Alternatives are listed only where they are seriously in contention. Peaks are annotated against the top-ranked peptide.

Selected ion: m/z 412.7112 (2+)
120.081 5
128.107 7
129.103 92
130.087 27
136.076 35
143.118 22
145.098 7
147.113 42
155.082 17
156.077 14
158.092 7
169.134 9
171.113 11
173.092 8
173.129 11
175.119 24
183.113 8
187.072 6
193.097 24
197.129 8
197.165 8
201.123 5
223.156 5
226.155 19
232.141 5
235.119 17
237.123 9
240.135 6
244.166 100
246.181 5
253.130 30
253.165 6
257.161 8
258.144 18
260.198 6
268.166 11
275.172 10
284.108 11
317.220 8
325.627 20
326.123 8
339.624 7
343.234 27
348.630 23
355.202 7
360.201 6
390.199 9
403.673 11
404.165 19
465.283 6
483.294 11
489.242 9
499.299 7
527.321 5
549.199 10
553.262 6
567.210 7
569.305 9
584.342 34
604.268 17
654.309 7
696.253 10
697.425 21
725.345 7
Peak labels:
- y1 +K, 147.113
- y2 +Q, 275.172
- y3 +D, 390.199
- y4 +Y, 553.262
- y5 +T, 654.309
- y6 +A, 725.345
- b2 +VA, 171.113
- y1-H2O, 129.103
- y1-NH3, 130.087
- y2-H2O, 257.161
- y2-NH3, 258.144
- a2, 143.118
- a3, 244.166
- immonium Y, 136.076
Proposed sequence: VATYDQK
Confidence: high
PTMs: none | Molecular formula: C36H57N9O13 | Theoretical neutral mass: 823.4076 Da | Mass error: +0.3 ppm | Matched intensity: 40% | Measured neutral mass: 823.408 Da

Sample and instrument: Source species: Moorella thermoacetica ATCC 39073. Sample conditions: strain: ATCC 39073. Protease used: trypsin. Run on Orbitrap Fusion Lumos, fragmented with HCD.